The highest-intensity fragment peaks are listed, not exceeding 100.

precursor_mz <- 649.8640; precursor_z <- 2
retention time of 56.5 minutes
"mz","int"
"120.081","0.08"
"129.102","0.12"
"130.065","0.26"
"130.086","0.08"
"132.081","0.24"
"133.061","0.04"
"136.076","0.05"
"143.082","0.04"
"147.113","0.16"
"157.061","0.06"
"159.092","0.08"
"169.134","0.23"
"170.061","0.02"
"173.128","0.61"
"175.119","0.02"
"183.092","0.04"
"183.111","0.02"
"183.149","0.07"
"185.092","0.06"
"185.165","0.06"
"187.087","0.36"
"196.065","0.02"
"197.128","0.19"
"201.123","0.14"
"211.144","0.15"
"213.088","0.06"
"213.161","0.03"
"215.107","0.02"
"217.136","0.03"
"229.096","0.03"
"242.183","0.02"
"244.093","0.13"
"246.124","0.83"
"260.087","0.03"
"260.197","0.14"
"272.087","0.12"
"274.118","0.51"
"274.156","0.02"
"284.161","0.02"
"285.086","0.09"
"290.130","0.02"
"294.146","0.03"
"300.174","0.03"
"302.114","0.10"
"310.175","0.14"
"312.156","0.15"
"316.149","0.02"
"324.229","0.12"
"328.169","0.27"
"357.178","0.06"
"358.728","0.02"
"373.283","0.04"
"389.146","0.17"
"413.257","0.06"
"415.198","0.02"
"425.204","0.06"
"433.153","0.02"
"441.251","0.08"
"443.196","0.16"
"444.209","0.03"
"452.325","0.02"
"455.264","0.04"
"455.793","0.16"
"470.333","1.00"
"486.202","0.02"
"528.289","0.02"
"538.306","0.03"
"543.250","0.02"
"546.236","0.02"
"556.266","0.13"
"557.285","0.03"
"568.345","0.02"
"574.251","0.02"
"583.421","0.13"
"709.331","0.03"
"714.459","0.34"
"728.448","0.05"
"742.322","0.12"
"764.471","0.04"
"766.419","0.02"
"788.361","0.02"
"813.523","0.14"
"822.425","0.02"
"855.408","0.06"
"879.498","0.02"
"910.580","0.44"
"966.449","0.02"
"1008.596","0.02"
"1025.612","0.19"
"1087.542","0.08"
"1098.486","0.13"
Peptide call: SWDPVMIPLLK
How sure: very strong
Other contenders: n/a
Theoretical neutral mass: 1297.7104 Da | Precursor mass error: +2.3 ppm | Backbone bonds with an ion: 9 of 10 | Stretches of unproven order: S1-W2
Marked peaks: 129.102 y1-H2O, 130.086 y1-NH3, 147.113 y1, 159.092 immonium W, 169.134 int. PV-CO, 183.149 int. IP-CO, 185.092 int. DP-CO, 197.128 int. PV, 211.144 int. IP, 213.088 int. DP, 246.124 a2, 260.197 y2, 274.118 b2, 302.114 int. WD, 312.156 int. DPV, 324.229 int. IPL, 328.169 int. PVM, 373.283 y3, 389.146 b3, 441.251 int. PVMI, 443.196 int. DPVM, 452.325 y4-H2O, 455.793 y8++, 470.333 y4, 486.202 b4, 538.306 int. PVMIP, 583.421 y5, 714.459 y6, 813.523 y7, 910.580 y8, 1025.612 y9
Another precursor seems to contribute: TVDQLWMDYK/2 at m/z 649.81, with 201.123 b2, 310.175 y2, 316.149 b3, 425.204 y3, 444.209 b4, 742.322 y5, 855.408 y6, 1098.486 y8

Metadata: Sample: Olea europaea subsp. europaea. Conditioned medium centrifuged, filtered (0.45/0.22 µm), lyophilized, TCA/acetone precipitated (or loaded directly), S-Trap trypsin digestion, C18 StageTip cleanup; nanoLC on 50 cm C18, 90 min gradient, Orbitrap Exploris 240 positive DDA top20 HCD. Recorded for this sample: strain: cultivar Galega vulgar, embryogenic line; material: conditioned culture medium (secretome). The proteins underwent trypsin digestion. Instrument used: Orbitrap Exploris 240.